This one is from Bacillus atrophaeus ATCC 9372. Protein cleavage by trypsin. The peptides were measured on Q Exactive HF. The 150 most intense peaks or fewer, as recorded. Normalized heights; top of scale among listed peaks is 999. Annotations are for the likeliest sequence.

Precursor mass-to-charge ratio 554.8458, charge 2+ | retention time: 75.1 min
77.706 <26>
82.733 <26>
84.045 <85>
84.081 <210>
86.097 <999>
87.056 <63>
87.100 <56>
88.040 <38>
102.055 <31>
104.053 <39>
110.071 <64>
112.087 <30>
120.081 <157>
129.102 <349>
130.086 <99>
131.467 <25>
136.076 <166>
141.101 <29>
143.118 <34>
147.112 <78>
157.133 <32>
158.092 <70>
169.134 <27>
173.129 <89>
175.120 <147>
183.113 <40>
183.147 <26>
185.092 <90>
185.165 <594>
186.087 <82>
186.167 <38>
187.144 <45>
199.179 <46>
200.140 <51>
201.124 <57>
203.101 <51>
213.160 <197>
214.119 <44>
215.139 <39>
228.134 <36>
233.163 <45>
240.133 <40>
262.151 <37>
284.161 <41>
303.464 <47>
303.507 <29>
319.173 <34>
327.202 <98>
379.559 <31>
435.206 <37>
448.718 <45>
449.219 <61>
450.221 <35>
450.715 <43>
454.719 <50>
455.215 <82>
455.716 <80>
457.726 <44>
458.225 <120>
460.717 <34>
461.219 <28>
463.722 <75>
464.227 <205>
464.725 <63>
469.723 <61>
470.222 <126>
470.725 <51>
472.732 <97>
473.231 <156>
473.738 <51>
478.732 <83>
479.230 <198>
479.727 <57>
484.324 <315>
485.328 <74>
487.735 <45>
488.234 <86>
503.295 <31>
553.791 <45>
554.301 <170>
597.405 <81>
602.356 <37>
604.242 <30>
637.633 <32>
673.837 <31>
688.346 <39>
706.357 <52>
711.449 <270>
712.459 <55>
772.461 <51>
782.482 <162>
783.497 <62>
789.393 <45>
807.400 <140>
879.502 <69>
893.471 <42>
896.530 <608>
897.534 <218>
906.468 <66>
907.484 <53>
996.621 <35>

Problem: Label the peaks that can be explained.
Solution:
- 175.120: y(1) +R
- 484.324: y(4) +PIV
- 597.405: y(5) +L
- 711.449: y(6) +N
- 782.482: y(7) +A
- 896.530: y(8) +N
- 213.160: b(2) +IV
- 327.202: b(3) +N
- 158.092: y(1)-17
- 879.502: y(8)-17
- 185.165: a(2)
- 186.087: int(NA)
- 200.140: int(NL-28)
- 214.119: int(VN)
- 228.134: int(NL)
- 86.097: imm. L/I
- 87.056: imm. N
- 112.087: imm. R-17
- 87.100: imm. L/I 13C
- 186.167: a(2) 13C
- 485.328: y(4) 13C
- 712.459: y(6) 13C
- 897.534: y(8) 13C

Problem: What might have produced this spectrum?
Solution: IVNANLPIVR
Confidence: very strong
Lower-ranked matches: nothing close

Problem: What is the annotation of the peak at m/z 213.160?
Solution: It is b(2) at m/z 213.160: the first 2 residues (IV), charge 1+.

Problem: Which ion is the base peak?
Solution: m/z 86.097 is identified as imm. L/I, representing the immonium ion of leucine or isoleucine.